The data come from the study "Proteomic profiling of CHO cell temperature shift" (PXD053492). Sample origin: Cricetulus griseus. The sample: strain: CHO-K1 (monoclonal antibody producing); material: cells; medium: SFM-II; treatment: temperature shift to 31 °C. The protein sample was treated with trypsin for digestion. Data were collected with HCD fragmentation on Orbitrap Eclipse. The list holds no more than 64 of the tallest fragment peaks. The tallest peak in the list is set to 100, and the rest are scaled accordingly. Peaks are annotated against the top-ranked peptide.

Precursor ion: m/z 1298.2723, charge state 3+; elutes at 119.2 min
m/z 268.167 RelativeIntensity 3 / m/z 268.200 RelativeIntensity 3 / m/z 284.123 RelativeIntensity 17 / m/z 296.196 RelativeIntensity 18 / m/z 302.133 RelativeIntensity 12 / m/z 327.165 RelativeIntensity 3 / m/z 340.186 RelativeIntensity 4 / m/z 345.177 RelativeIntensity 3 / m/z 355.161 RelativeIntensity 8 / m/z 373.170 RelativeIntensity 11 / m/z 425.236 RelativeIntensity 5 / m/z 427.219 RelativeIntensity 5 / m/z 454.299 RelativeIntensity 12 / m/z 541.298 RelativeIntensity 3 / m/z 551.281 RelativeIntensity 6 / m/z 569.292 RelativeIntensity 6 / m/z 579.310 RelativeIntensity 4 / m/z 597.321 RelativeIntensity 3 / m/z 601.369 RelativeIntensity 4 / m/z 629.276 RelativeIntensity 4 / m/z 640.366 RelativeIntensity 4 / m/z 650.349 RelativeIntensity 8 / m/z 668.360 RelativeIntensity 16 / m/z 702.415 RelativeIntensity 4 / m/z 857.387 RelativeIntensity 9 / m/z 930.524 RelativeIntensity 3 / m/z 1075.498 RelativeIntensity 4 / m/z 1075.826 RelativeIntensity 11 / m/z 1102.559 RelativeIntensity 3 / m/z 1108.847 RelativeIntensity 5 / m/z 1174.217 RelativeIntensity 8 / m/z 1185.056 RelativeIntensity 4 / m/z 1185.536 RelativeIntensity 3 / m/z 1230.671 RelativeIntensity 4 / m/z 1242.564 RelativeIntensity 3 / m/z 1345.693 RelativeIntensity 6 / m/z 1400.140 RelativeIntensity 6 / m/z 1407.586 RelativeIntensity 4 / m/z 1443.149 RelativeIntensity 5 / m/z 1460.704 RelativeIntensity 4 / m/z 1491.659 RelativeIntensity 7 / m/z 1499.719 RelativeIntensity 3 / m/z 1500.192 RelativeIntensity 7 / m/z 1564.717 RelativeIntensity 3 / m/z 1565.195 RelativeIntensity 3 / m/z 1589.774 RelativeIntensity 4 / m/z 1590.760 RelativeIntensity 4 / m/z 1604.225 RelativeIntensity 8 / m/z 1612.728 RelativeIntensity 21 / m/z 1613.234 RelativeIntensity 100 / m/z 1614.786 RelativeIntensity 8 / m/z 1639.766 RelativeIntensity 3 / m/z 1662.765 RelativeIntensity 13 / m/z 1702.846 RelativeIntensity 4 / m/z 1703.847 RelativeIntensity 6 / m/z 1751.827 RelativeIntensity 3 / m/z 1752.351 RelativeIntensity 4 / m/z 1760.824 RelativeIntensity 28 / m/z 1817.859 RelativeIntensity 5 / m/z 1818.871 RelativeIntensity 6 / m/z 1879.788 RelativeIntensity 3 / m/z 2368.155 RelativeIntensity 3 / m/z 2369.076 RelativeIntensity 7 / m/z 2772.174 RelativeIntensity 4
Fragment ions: y29^2 1613.23 | y32^2 1760.82 | internal-PVV 296.20 | b3-H2O 284.12 | b7 668.36 | y30^2 1662.77 | b3 302.13 | y4 454.30 | b4 373.17 | b4-H2O 355.16 | b7-H2O 650.35 | y29-H2O^2 1604.23 | y21 2369.08 | y27-NH3^2 1491.66 | y27^2 1500.19 | b6 569.29 | b6-H2O 551.28 | y16 M+1 1818.87 | y25^2 1400.14 | y12 1345.69 | y15 M+1 1703.85 | internal-PELS 427.22 | internal-VVPE 425.24 | y16 1817.86 | y21^2 1185.06 | internal-PELSSD 629.28 | y15 1702.85 | y11 1230.67 | y13 1460.70 | y6 702.42 | a7 640.37 | y5 601.37 | internal-PEL 340.19 | y14 1589.77 | a4 345.18 | y32-H2O^2 1751.83 | y22^2 1242.56 | y10 1102.56 | a6 541.30 | y8 930.52 | y28^2 1564.72 | internal-APV 268.17
Likeliest peptide: ETAAPVVPELSSDIDSSN[+0.9840]FDDIEDDKGDVETFPIPK
Estimated probability: 0.80